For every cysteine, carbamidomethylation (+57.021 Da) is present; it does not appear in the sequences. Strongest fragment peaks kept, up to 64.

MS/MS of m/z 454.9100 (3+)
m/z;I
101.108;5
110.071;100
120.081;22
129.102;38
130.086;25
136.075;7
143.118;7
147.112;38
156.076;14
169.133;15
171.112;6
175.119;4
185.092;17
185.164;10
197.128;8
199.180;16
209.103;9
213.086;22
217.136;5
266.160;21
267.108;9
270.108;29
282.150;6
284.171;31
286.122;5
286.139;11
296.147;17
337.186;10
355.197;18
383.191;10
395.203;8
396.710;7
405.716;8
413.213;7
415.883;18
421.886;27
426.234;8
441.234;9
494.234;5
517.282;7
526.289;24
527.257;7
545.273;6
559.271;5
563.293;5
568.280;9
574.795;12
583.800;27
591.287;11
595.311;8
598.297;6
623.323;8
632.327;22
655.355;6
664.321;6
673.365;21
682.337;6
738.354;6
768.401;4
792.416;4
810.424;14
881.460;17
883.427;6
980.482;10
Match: VPDGIAHFLEHK
Chance of being right: 99%
Modifications: none | Calculated mass: 1361.7092 Da | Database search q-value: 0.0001 | Neutral mass: 1361.708 Da
Labelled peaks: 110.071 [immonium H], 147.112 [y1], 129.102 [y1-H2O], 284.171 [y2], 270.108 [int PDG], 421.886 [y11+++], 583.800 [y10++], 130.086 [y1-NH3], 120.081 [immonium F], 213.086 [int PD], 632.327 [y11++], 266.160 [y2-H2O], 673.365 [y5], 185.092 [int PD-CO], 881.460 [y7], 169.133 [a2], 810.424 [y6], 574.795 [y10-H2O++], 591.287 [int PDGIAH], 286.139 [int DGI], 337.186 [y5++], 383.191 [int PDGI], 209.103 [int AH], 267.108 [int EH], 441.234 [y7++], 197.128 [b2], 623.323 [y11-H2O++], 405.716 [y6++], 395.203 [y3-H2O], 527.257 [int HFLE], 413.213 [y3], 517.282 [y9-H2O++], 396.710 [y6-H2O++], 143.118 [int GI-CO], 655.355 [y5-H2O], 171.112 [int GI], 101.108 [immonium K], 792.416 [y6-H2O]

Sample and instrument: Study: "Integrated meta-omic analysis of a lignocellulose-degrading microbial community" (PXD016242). Sample details: organism: SEM1b microbial consortium (Ruminiclostridium thermocellum, Coprothermobacter proteolyticus, Methanothermobacter thermautotrophicus and others); material: cells from culture; medium: spruce cellulose medium; time: 18 h. The digestion used trypsin. Fragmentation was carried out by HCD, with Q Exactive as the instrument.